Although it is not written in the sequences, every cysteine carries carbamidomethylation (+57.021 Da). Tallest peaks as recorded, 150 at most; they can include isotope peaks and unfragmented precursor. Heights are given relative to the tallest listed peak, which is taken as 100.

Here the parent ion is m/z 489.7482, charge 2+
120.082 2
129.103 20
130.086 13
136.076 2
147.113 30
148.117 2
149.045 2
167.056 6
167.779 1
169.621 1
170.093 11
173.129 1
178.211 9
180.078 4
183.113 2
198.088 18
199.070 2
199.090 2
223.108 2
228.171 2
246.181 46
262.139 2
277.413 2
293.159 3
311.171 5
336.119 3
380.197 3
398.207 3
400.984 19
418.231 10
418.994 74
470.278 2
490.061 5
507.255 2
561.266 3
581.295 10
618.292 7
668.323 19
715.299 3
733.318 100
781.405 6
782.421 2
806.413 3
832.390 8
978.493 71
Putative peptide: QS[Dehydrated]LSYGDVK 90%
Chemical formula: C43H67N11O15; Matched intensity: 74%; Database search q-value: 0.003; Stretches of unproven order: Q1-S2
Fragment matches: 129.10 is y(1)-H2O | 130.09 is y(1)-NH3 | 136.08 is imm(Y) | 147.11 is y(1) | 148.12 is y(1) 13C | 170.09 is a(2) | 180.08 is b(2)-H2O | 183.11 is internal-S[Dehydrated]L | 198.09 is b(2) | 199.09 is b(2) 13C | 228.17 is y(2)-H2O | 246.18 is y(2) | 293.16 is b(3)-H2O | 311.17 is b(3) | 336.12 is internal-YGD | 380.20 is b(4)-H2O | 398.21 is b(4) | 418.23 is y(4) | 561.27 is b(5) | 581.30 is y(5) | 618.29 is b(6) | 668.32 is y(6) | 715.30 is b(7)-H2O | 733.32 is b(7) | 781.41 is y(7) | 832.39 is b(8) | 978.49 is p

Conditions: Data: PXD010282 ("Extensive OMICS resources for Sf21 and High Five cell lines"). The study covers Spodoptera frugiperda and Trichoplusia ni. Recorded for this sample: strain: High Five; material: cells; extract: tryptic peptides, high pH reversed-phase prefractionated; method: MaxQuant Andromeda peak list, HCD FTMS. The protease used was trypsin. Charge deconvolution was applied to those fragments whose charge was readable.